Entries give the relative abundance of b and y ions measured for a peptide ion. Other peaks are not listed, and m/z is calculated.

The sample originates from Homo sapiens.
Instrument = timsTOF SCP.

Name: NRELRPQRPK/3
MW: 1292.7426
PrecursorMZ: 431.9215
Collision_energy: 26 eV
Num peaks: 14
244.1656 577 y2
271.1513 411 b2
335.1932 646 b5^2
391.2432 556 y6^2
400.1939 887 b3
447.7488 523 b7^2
447.7852 721 y7^2
512.3065 572 y8^2
513.2780 342 b4
525.7994 422 b8^2
528.3253 182 y4
574.3258 641 b9^2
625.3780 999 y5
766.4318 898 b6

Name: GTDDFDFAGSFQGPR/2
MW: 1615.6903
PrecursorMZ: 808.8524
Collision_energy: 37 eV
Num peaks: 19
272.1717 445 y2
329.1932 592 y3
389.1303 352 b4
457.2518 412 y4
536.1987 600 b5
604.3202 235 y5
651.2256 431 b6
691.3522 306 y6
748.3737 999 y7
798.2941 229 b7
819.4108 363 y8
869.3312 284 b8
926.3527 79 b9
966.4792 396 y9
1013.3847 227 b10
1081.5061 158 y10
1288.5117 128 b12
1343.6014 49 y12
1345.5331 128 b13

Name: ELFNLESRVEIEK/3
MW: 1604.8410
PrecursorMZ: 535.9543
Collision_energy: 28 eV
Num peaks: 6
495.2562 819 b8^2
551.8088 773 y9^2
608.8303 753 y10^2
609.3117 853 b10^2
682.3644 999 y11^2
860.4836 413 y7

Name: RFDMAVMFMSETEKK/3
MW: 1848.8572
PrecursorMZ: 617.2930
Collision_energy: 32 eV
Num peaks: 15
311.1443 999 b5^2
419.2037 299 b3
500.2444 737 y8^2
505.2980 780 y4
550.2442 649 b4
565.7646 605 y9^2
621.2814 663 b5
634.3406 438 y5
720.3497 875 b6
721.3727 532 y6
851.3903 518 b7
852.3831 809 b14^2
852.4131 591 y7
998.4587 408 b8
999.4816 532 y8